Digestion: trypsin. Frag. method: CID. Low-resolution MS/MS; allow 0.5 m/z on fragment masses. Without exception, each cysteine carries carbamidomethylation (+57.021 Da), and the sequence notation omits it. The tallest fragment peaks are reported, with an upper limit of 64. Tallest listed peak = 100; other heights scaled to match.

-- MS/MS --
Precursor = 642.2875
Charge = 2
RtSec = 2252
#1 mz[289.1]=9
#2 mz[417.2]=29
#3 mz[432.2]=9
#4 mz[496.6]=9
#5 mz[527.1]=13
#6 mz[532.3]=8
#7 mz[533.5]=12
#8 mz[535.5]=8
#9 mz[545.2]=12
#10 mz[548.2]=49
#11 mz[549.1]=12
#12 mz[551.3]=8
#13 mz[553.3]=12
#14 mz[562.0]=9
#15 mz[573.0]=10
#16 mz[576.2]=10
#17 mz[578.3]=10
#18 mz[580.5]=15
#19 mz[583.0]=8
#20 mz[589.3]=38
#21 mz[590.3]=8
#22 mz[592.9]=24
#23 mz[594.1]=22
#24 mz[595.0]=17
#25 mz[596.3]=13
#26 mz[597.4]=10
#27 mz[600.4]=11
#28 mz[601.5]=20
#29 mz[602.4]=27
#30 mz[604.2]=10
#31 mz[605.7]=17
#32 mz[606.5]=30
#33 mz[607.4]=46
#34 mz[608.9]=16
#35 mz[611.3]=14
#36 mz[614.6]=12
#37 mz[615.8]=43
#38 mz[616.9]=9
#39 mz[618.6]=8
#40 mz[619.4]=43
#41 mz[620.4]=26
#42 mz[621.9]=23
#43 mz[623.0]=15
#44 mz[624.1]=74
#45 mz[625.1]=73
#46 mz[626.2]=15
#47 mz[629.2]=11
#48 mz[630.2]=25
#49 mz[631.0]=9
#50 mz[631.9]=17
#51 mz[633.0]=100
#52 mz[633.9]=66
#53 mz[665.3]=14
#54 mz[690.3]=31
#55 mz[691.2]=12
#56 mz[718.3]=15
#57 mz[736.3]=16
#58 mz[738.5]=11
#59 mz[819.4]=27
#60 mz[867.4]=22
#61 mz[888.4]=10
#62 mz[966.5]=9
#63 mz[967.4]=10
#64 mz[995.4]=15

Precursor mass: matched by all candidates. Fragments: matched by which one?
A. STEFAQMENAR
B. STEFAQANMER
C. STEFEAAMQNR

Answer: C

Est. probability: 0.99
Annotated peaks:
  289.1 y(2)
  417.2 y(3)
  548.2 y(4)
  619.4 y(5)
  690.3 y(6)
  819.4 y(7)
  966.5 y(8)
  665.3 b(6)
  736.3 b(7)
  867.4 b(8)
  995.4 b(9)
  718.3 b(7)-H2O
  633.0 precursor-H2O^2
  549.1 y(4) isotope
  691.2 y(6) isotope